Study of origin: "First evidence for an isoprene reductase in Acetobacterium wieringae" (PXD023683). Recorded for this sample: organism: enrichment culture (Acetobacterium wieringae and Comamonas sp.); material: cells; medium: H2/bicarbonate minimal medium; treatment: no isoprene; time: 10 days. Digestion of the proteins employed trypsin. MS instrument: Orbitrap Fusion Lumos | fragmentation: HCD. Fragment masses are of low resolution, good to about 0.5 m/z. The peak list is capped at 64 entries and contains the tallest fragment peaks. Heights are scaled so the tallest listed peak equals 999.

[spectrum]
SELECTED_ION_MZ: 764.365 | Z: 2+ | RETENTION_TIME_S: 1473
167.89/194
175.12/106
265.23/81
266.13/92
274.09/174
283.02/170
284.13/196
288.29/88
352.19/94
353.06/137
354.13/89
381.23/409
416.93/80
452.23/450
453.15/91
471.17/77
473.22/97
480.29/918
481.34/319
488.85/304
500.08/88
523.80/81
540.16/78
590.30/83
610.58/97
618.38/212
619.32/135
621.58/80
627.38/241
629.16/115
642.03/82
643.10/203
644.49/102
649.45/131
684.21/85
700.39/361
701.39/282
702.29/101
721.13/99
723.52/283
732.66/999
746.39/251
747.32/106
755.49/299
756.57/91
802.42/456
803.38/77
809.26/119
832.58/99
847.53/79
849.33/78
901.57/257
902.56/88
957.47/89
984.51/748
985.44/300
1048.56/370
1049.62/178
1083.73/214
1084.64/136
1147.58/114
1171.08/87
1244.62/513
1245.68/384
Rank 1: AGDHVM[Oxidation]VTGSPGEVR
ID confidence: very high, 99%
Precursor neutral mass: 1526.715 Da
What each peak is: 175.12 [y1], 381.23 [b4], 480.29 [b5], 481.34 [b5+i], 627.38 [b6 or y6-17], 643.10 [y12^2], 644.49 [y6], 700.39 [y13^2], 701.39 [y7], 702.29 [y7+i], 755.49 [precursor-18^2], 802.42 [y8], 803.38 [y8+i], 901.57 [y9], 902.56 [y9+i], 1048.56 [y10], 1049.62 [y10+i], 1147.58 [y11]